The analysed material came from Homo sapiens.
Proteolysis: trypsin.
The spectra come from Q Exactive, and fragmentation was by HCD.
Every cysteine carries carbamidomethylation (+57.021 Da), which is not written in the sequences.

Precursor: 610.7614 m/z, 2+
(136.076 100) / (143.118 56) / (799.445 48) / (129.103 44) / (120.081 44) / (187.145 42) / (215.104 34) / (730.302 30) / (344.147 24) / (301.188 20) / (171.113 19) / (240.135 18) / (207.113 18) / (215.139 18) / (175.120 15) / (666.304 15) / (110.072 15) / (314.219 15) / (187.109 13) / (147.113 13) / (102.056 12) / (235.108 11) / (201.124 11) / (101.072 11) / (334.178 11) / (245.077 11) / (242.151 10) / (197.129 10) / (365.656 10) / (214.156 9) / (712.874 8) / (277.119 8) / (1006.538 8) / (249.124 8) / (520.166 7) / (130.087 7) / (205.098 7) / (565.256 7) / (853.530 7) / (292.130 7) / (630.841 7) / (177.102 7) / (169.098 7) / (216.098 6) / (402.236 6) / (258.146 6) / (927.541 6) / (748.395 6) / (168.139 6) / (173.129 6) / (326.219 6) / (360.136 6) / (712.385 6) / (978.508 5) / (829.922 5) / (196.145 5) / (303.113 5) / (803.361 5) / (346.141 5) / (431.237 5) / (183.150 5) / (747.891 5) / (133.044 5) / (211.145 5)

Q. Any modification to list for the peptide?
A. Yes, it is modified: oxidation on M10.

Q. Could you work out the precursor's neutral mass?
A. A neutral mass of 1219.508 Da follows from (m/z − 1.00728) × 2.

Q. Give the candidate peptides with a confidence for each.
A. {"VDEFPLCGHM(+15.99)": 0.98}

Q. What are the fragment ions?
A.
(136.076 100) unknown / (143.118 56) unknown / (799.445 48) unknown / (129.103 44) unknown / (120.081 44) imm. F / (187.145 42) unknown / (215.104 34) b2 / (730.302 30) y6 / (344.147 24) b3 / (301.188 20) unknown / (171.113 19) unknown / (240.135 18) unknown / (207.113 18) unknown / (215.139 18) unknown / (175.120 15) unknown / (666.304 15) y6-CH4SO / (110.072 15) imm. H / (314.219 15) unknown / (187.109 13) a2 / (147.113 13) unknown / (102.056 12) imm. E / (235.108 11) unknown / (201.124 11) unknown / (101.072 11) unknown / (334.178 11) unknown / (245.077 11) unknown / (242.151 10) unknown / (197.129 10) unknown / (365.656 10) y6^2 / (214.156 9) unknown / (712.874 8) unknown / (277.119 8) unknown / (1006.538 8) unknown / (249.124 8) unknown / (520.166 7) y4 / (130.087 7) unknown / (205.098 7) unknown / (565.256 7) internal PLCGH / (853.530 7) unknown / (292.130 7) unknown / (630.841 7) unknown / (177.102 7) unknown / (169.098 7) unknown / (216.098 6) unknown / (402.236 6) unknown / (258.146 6) unknown / (927.541 6) unknown / (748.395 6) unknown / (168.139 6) unknown / (173.129 6) unknown / (326.219 6) unknown / (360.136 6) y3 / (712.385 6) unknown / (978.508 5) unknown / (829.922 5) unknown / (196.145 5) unknown / (303.113 5) y2 / (803.361 5) unknown / (346.141 5) unknown / (431.237 5) unknown / (183.150 5) unknown / (747.891 5) unknown / (133.044 5) imm. C(cam) / (211.145 5) unknown

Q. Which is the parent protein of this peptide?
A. Large ribosomal subunit protein uL16 (RPL10, P27635), residues 43 to 52.

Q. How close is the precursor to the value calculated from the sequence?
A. Computed m/z 610.7574, giving +6.6 ppm error.

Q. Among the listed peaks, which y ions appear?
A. y2, y3, y4 and y6.

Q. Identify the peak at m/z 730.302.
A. m/z 730.302 is assigned as y6, that is, the last 6 residues (PLCGHM), charge 1+.